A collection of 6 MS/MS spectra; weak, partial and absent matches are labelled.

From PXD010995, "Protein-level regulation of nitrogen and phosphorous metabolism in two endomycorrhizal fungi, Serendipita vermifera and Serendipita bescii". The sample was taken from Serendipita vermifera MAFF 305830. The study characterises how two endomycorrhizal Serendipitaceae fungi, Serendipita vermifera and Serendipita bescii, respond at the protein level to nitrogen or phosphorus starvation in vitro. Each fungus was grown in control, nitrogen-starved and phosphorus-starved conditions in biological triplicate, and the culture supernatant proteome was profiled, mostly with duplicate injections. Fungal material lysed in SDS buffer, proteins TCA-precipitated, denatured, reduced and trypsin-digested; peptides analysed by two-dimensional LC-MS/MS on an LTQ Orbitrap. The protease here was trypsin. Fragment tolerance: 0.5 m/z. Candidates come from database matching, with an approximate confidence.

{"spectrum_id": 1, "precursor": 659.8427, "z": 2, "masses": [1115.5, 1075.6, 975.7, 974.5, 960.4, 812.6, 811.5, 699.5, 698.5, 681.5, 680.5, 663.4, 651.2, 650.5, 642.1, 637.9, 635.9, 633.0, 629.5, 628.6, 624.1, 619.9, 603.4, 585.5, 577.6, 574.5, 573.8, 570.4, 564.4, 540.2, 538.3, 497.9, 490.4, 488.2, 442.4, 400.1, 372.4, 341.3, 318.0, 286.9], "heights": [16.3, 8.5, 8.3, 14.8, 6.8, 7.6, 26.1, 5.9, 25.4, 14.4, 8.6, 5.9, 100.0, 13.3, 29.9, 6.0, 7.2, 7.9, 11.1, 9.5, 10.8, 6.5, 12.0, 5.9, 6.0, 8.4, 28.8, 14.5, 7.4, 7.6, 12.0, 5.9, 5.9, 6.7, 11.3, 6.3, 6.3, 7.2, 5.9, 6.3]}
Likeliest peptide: ATATYIQQTHGK
Probability correct: 0.99
PTMs: none | Elemental formula: C57H91N17O19 | Calculated monoisotopic mass: 1317.6677 Da | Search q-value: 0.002 | Taxon: Serendipita vermifera | Cleavage: one end was not made by the enzyme | Stretches of unproven order: A1-T2, G11-K12
Fragment annotation:
mz,ion
341.3,y3 +HGK
442.4,y4 +T
570.4,y5 +Q
698.5,y6 +Q
811.5,y7 +I
974.5,y8 +Y
1075.6,y9 +T
538.3,y9^2
573.8,y10^2 +A
1115.5,b10
680.5,y6-H2O
681.5,y6-NH3
490.4,b5-H2O
603.4,b6-H2O
960.4,b9-H2O
651.2,precursor-H2O^2
699.5,y6 isotope
812.6,y7 isotope
975.7,y8 isotope

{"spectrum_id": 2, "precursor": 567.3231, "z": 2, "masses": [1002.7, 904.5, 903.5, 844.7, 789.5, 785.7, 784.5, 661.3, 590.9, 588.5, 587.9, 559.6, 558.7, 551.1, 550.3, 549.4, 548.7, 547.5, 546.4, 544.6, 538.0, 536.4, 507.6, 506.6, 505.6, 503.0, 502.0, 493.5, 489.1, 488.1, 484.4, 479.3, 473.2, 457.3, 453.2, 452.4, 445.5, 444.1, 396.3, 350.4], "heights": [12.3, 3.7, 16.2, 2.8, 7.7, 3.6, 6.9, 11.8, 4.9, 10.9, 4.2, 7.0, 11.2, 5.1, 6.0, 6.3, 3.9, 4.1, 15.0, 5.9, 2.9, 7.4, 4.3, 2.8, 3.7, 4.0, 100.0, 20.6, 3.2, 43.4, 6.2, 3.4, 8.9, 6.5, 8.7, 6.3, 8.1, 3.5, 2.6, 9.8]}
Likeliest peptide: VHLPVDQGGVL
Probability correct: 0.99
PTMs: none | Elemental formula: C51H84N14O15 | Calculated monoisotopic mass: 1132.6241 Da | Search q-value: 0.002 | Taxon: Serendipita vermifera | Cleavage: one end was not made by the enzyme | Stretches of unproven order: V1-L3, P4-V5
Fragment annotation:
mz,ion
473.2,y5
588.5,y6 +D
784.5,y8 +PV
350.4,b3 +VHL
546.4,b5 +PV
661.3,b6 +D
789.5,b7 +Q
903.5,b9 +GG
1002.7,b10 +V
502.0,b10^2
558.7,precursor-H2O^2
547.5,b5 isotope
904.5,b9 isotope

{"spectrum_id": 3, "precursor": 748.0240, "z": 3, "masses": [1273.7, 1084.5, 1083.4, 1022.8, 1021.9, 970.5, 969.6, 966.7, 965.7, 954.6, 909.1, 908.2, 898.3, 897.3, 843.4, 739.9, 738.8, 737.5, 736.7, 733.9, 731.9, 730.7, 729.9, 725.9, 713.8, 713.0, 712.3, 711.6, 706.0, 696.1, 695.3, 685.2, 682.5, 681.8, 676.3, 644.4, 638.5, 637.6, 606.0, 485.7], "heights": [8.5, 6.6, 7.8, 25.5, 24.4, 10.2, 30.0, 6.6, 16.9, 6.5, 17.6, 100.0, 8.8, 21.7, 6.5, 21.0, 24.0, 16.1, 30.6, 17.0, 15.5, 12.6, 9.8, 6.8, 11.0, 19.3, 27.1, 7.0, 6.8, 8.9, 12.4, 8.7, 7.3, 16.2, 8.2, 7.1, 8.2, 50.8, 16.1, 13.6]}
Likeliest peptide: AQIDPNDVFHNPQSVRPAQS plus a sodium ion in place of a proton (+21.982 Da), site not determined
Probability correct: 0.40
Fragment annotation:
mz,ion
1083.4,y10
733.9,y13^2 +VFH
897.3,y16^2 +PND
965.7,y17^2 +D[+21.9819]
1021.9,y18^2 +I
681.8,y18^3
1273.7,b11
637.6,b11^2
969.6,y9 or b17^2
1084.5,y10 isotope

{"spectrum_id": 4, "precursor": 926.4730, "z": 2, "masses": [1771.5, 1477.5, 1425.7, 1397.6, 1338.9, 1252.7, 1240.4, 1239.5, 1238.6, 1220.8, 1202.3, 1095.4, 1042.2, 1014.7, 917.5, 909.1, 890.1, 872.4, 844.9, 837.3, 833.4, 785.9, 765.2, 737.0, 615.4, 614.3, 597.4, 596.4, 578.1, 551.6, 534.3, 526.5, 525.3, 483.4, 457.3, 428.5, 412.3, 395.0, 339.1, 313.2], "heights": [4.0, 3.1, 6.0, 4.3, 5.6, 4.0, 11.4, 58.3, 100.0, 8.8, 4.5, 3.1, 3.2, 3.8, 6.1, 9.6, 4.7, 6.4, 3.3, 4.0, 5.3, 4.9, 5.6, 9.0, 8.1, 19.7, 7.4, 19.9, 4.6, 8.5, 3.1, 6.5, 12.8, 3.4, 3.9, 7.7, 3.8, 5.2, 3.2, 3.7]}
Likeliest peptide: DAGLASVPSTDSTVLAGYK
Probability correct: 0.90
PTMs: none | Elemental formula: C80H130N20O30 | Calculated monoisotopic mass: 1850.9262 Da | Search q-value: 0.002 | Taxon: Serendipita vermifera | Cleavage: one end was not made by the enzyme | Stretches of unproven order: D1-A2, G3-V7, P8-D11, S12-T13, L15-K19
Fragment annotation:
mz,ion
551.6,y5
1238.6,y12
833.4,y17^2
614.3,b7
1014.7,b11
1202.3,b13 +ST
534.3,y5-NH3
339.1,b4-H2O
596.4,b7-H2O
1397.6,b15-NH3
917.5,precursor-H2O^2
597.4,b7-H2O isotope
615.4,b7 isotope
1239.5,y12 isotope

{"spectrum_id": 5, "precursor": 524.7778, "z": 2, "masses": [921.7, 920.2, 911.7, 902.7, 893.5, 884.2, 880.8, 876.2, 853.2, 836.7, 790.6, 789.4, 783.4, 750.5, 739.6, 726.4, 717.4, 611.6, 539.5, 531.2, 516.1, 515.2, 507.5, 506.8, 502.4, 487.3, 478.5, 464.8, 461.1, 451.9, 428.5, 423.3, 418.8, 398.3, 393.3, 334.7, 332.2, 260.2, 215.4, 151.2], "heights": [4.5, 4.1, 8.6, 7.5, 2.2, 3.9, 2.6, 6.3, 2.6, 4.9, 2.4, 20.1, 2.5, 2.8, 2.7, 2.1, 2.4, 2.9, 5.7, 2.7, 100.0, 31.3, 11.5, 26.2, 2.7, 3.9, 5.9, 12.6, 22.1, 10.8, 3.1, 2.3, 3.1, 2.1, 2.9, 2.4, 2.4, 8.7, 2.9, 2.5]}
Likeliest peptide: HGDSLKEIK + a sodium ion in place of a proton (+21.982 Da) (site open)
Probability correct: 0.90
Taxon: Homo sapiens
Fragment annotation:
mz,ion
260.2,y2 +IK
717.4,y6
911.7,y8 +GD[+21.9819]
332.2,b3 +HGD[+21.9819]
789.4,b7
451.9,b8^2 +I
893.5,y8-H2O
516.1,precursor-H2O^2

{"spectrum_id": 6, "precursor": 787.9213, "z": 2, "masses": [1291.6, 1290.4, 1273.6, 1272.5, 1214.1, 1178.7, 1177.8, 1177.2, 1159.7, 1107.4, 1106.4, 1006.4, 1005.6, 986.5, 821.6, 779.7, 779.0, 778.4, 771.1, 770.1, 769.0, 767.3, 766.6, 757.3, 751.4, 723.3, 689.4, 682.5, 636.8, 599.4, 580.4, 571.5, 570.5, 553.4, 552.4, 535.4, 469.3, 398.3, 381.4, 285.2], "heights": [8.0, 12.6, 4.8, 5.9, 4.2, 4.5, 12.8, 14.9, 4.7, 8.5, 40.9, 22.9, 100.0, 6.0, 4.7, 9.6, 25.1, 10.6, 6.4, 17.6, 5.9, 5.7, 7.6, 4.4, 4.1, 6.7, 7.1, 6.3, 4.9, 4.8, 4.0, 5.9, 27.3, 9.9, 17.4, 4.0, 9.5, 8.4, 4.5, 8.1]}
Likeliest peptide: [+57.0215]-NLLATPSANNLFSR
Probability correct: 0.35
Fragment annotation:
mz,ion
821.6,y7
1005.6,y9 +PS
1106.4,y10 +T
1177.8,y11 +A
285.2,b2 +[+57.0215]-NL
398.3,b3 +L
469.3,b4 +A
570.5,b5 +T
1159.7,y11-H2O
580.4,y11-H2O^2
636.8,y12-H2O^2
381.4,b3-NH3
552.4,b5-H2O
779.0,precursor-H2O^2
571.5,b5 isotope
1006.4,y9 isotope
1107.4,y10 isotope
1178.7,y11 isotope